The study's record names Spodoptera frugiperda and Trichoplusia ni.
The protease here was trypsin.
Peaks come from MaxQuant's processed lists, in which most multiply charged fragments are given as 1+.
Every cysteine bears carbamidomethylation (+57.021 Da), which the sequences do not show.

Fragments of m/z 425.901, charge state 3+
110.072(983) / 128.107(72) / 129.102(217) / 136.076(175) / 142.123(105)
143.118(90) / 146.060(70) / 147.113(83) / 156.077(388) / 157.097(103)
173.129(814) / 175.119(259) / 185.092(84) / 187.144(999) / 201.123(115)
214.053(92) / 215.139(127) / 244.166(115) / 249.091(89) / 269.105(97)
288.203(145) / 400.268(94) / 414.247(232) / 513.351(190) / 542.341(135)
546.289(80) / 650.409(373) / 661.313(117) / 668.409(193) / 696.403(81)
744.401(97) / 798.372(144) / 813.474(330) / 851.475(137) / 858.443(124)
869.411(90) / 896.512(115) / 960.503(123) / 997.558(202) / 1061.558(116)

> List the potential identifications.
TLTM(+15.99)YHLRPK, probability 99%

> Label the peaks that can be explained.
m/z 110.072: Imm-H
m/z 129.102: y1-H2O
m/z 136.076: Imm-Y
m/z 147.113: y1
m/z 187.144: a2
m/z 215.139: b2
m/z 244.166: y2
m/z 249.091: internal TM(+15.99)
m/z 400.268: y3
m/z 513.351: y4
m/z 650.409: y5
m/z 813.474: y6
m/z 896.512: y7-CH4SO
m/z 960.503: y7
m/z 997.558: y8-CH4SO
m/z 1061.558: y8